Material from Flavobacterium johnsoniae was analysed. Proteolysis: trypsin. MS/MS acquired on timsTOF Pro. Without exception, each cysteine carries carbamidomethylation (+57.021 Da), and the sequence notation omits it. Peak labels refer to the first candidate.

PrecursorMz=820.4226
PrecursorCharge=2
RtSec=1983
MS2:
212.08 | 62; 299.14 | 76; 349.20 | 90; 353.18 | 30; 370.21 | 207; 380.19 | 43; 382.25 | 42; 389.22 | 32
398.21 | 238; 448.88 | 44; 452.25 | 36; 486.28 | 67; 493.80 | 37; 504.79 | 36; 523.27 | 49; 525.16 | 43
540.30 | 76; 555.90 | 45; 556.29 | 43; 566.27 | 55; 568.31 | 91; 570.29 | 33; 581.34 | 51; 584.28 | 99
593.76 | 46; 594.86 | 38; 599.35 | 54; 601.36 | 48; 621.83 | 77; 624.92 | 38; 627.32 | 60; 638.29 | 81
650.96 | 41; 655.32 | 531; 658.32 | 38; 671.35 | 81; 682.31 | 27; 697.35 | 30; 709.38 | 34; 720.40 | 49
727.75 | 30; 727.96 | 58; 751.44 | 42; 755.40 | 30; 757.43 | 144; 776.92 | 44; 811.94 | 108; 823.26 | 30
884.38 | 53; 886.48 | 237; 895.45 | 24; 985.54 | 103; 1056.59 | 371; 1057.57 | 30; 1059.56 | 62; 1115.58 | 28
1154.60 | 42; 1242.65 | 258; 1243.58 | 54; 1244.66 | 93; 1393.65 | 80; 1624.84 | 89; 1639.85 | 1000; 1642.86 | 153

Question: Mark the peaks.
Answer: {"precursor": 1639.85, "b6": 655.32, "y10": 1056.59, "y11": 1242.65, "b4": 398.21, "y7-H2O++": 370.21, "y7": 757.43, "y9": 985.54, "b5": 584.28, "y3": 349.20, "b6-NH3": 638.29, "y12++": 671.35, "y11++": 621.83, "b3": 299.14, "b5-H2O": 566.27, "y5": 599.35, "y5-H2O": 581.34, "y14++": 776.92, "b4-H2O": 380.19, "a5": 556.29, "b11": 1154.60}

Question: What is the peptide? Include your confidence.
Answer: SPNVWAVEGTLHTTK
Confidence: 0.99
Could also be: none in contention

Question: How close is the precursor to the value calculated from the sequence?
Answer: Calculation gives m/z 820.4256, hence an error of -3.6 ppm.